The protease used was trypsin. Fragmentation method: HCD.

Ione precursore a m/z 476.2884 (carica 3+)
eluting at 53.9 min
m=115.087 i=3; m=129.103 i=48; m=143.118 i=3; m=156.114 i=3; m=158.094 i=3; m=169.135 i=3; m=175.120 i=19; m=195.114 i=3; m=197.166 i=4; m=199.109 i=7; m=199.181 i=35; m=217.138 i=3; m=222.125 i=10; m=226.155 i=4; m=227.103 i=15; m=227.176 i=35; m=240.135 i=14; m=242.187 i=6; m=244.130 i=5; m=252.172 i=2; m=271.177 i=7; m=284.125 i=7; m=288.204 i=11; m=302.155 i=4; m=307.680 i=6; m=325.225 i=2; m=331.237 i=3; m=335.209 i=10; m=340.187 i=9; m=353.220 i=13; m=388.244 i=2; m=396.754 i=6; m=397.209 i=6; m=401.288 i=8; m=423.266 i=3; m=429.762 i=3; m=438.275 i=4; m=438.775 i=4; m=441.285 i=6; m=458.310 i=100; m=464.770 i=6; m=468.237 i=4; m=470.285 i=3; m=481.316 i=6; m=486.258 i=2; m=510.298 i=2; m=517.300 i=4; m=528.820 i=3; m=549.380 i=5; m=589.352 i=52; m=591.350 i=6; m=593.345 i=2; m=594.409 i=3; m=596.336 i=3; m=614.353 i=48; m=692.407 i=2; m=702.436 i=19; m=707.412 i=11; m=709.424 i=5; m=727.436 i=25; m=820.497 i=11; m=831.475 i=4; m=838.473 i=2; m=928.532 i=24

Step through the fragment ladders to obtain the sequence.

Precursor record: m/z 476.2884 | charge 3+ | neutral mass 1425.843 Da.

Take water plus a proton (19.018) as the start and read the y series from the C-terminus:
y1 175.120: +156.102 = R
y2 288.204: +113.084 = L/I
y3 401.288: +113.084 = L/I
y4 458.310: +57.022 = G
y5 589.352: +131.042 = M
y6 702.436: +113.084 = L/I
y7 831.475: +129.039 = E
y8 928.532: +97.057 = P
Whole peptide (MH+) minus the last y ion: 498.32 = a gap that this step does not resolve

These singly charged ions give only part of the sequence: [gap 498.32]PELMGLLR. L stands for leucine or isoleucine, which have the same mass.

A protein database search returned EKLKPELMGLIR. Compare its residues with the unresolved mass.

Gap 498.32 -> EKLK (498.317)
Peptide mass: 1425.838 Da (calculated).

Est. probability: 99%
Identified fragments:
- 175.120: y1
- 288.204: y2
- 401.288: y3
- 458.310: y4
- 589.352: y5
- 702.436: y6
- 831.475: y7
- 928.532: y8
- 464.770: y8^2+
- 528.820: y9^2+
- 158.094: y1-NH3
- 271.177: y2-NH3
- 441.285: y4-NH3
- 240.135: b2-H2O
- 353.220: b3-H2O
- 481.316: b4-H2O
- 707.412: b6-H2O
- 820.497: b7-H2O
- 470.285: parent-H2O^3+
- 199.109: int PE-CO
- 199.181: int LI-CO
- 226.155: int KP
- 227.103: int PE
- 227.176: int LI
- 242.187: int KL
- 302.155: int LMG
- 340.187: int PEL